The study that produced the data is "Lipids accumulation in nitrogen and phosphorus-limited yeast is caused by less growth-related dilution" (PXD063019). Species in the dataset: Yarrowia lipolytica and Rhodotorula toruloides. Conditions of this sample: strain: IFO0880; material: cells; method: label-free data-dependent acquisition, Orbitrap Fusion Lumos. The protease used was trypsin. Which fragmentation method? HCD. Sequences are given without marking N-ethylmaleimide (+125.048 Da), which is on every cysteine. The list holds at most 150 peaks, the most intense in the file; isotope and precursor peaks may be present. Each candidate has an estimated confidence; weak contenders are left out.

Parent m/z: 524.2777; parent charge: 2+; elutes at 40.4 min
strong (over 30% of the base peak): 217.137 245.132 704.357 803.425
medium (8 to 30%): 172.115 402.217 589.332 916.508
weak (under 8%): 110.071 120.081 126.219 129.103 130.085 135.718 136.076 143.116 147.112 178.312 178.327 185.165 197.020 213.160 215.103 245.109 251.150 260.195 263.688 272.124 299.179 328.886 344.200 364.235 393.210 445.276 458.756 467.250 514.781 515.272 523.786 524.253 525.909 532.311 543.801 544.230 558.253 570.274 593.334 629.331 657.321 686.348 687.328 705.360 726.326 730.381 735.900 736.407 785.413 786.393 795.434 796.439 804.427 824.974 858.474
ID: MLVDGSGQLK
Est. probability: 99%
Runners-up: n/a
Modified residues: none
Formula: C44H78N12O15S
Error: -2.1 ppm
Matched intensity: 86%
Bonds covered: 8 of 9
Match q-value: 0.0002
Annotated peaks: 129.10 -> y1-18, 130.09 -> y1-17, 147.11 -> y1, 185.17 -> LV-28 internal, 213.16 -> LV internal, 215.10 -> VD internal, 217.14 -> a2, 245.13 -> b2, 260.20 -> y2, 272.12 -> VDG internal, 344.20 -> b3, 393.21 -> y8-18(2+), 402.22 -> y8(2+), 445.28 -> y4, 458.76 -> y9(2+), 515.27 -> parent-18(2+), 532.31 -> y5, 589.33 -> y6, 686.35 -> y7-18, 687.33 -> y7-17, 704.36 -> y7, 705.36 -> y7 isotope, 785.41 -> y8-18, 786.39 -> y8-17, 803.43 -> y8, 804.43 -> y8 isotope, 916.51 -> y9